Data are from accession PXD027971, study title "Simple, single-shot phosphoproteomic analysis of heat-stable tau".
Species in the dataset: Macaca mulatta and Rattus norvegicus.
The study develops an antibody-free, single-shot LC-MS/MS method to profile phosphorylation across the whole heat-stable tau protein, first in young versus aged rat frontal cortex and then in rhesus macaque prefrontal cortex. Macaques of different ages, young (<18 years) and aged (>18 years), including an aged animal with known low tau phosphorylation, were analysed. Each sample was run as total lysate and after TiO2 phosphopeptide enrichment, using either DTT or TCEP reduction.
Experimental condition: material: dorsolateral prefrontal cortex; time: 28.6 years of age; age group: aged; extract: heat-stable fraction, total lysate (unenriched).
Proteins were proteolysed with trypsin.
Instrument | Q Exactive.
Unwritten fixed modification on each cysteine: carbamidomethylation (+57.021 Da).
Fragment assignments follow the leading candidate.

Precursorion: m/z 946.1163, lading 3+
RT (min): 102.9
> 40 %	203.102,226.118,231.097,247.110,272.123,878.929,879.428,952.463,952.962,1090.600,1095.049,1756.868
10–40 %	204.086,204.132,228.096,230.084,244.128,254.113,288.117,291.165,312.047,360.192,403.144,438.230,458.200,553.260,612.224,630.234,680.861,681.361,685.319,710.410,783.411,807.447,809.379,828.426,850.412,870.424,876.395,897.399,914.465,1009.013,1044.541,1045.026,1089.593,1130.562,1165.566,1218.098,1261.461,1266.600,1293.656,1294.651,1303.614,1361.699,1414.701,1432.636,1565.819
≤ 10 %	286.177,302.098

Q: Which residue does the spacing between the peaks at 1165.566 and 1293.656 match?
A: Difference 128.090, in line with lysine (K) (residue mass 128.095).

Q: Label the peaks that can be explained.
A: 879.428 is y15(2+) 13C; 203.102 is a2; 231.097 is b2; 878.929 is y15(2+); 1756.868 is y15; 952.962 is y16(2+) 13C; 1095.049 is y19(2+); 952.463 is y16(2+); 226.118 is PQ internal; 438.230 is y4; 1130.562 is y20(2+); 244.128 is ATA internal; 1044.541 is y18(2+); 1303.614 is y24(2+); 1294.651 is y11 13C; 403.144 is b4; 809.379 is y7; 291.165 is y3; 1266.600 is y23-17(2+); 1165.566 is y10; 1009.013 is y17(2+); 553.260 is y5; 1293.656 is y11; 288.117 is b3; 870.424 is y15-17(2+); 850.412 is y23(3+); 630.234 is b7-18; 204.132 is y2; 302.098 is EGD internal; 286.177 is TAL internal

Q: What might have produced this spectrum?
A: TEGDSSATALFPQTHKEQVQQDFSGK (0.99)